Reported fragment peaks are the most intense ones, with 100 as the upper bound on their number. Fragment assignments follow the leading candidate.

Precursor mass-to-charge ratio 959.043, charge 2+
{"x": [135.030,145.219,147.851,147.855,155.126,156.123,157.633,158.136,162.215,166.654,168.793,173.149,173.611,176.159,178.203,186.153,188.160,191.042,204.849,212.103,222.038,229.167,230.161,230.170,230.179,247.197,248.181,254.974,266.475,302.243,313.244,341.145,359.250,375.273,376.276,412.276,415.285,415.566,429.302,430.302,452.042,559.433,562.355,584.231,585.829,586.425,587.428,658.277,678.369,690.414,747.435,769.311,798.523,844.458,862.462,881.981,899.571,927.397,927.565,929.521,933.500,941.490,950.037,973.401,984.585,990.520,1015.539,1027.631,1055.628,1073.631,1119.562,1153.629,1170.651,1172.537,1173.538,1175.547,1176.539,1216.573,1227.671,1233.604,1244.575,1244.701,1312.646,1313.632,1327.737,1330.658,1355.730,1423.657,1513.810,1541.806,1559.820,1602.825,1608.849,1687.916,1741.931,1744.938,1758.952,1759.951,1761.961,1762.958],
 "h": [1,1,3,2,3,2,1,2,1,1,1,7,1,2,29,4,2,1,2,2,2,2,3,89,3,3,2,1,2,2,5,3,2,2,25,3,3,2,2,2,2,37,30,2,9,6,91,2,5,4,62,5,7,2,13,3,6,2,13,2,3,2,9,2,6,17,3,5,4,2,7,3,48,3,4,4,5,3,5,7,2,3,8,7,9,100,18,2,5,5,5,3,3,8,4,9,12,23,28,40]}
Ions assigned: 376.276 [y1]; 562.355 [y2]; 690.414 [y3]; 747.435 [y4]; 862.462 [y5]; 933.500 [y6]; 990.520 [y7]; 1119.562 [y8]; 1233.604 [y9]; 1330.658 [y10]; 587.428 [b1]; 798.523 [b3]; 927.565 [b4]; 984.585 [b5]; 1055.628 [b6]; 1170.651 [b7]; 585.829 [b7(2+)]; 1227.671 [b8]; 1355.730 [b9]; 678.369 [b9(2+)]; 1541.806 [b10]; 359.250 [y1-NH3]; 844.458 [y5-H2O]; 1216.573 [y9-NH3]; 1312.646 [y10-H2O]; 1313.632 [y10-NH3]; 1153.629 [b7-NH3]; 559.433 [a1]; 899.571 [a4]; 1027.631 [a6]; 1327.737 [a9]; 1513.810 [a10]; 950.037 [precursor-H2O(2+)]; 212.103 [int(PN)]; 341.145 [int(PNE)]; 584.231 [int(PNEGAD)]; 230.170 [tag ion]
Sequence: [TMT6plex]-K[TMT6plex]PNEGADGQWK[TMT6plex]
Conf.: 99%
Could also be: none
Mods: a TMT 6/10/11-plex tag on the N-terminus, a TMT 6/10/11-plex tag on K1 and a TMT 6/10/11-plex tag on K11 | Molecular formula: C77[13C]12H140N19[15N]3O24 | Share of listed intensity explained: 69% | Bonds covered: 10 of 10 | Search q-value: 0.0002 | Source protein: SERPINE1 mRNA-binding protein 1 (Serbp1, Q9CY58) | Protein positions: 309-319 | Taxon: Mus musculus | Observed mass: 1916.071 Da | Order not fixed by the main ion series: none

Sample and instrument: Source species: Mus musculus. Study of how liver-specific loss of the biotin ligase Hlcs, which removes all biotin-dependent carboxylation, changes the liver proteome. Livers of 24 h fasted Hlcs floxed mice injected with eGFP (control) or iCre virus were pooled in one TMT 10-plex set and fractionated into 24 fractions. Sample conditions: run type: fraction series; material: liver; genotype: Hlcs floxed; time: 24 h fasted; tmt mix: eGFP-injected control and iCre-injected Hlcs liver knockout; fraction: 7. Digestion enzyme: trypsin. Acquired on Orbitrap Fusion Lumos with HCD.